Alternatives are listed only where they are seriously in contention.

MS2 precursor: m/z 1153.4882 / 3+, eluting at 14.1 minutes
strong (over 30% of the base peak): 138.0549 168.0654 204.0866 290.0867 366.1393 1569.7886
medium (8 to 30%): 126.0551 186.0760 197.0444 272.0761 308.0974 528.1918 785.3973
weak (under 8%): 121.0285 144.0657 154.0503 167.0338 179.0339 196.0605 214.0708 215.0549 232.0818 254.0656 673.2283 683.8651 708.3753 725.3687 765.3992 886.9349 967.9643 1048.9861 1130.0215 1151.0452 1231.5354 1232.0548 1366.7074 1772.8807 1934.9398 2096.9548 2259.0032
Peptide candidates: no peptide assigned
Observed mass: 3457.443 Da

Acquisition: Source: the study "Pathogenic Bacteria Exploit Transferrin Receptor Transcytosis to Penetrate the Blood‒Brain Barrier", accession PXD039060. organism=Homo sapiens. Sample details: strain: HBMEC (human brain microvascular endothelial cells). For digestion, trypsin was used. Peptides were fragmented with HCD and the spectra were recorded on Q Exactive HF.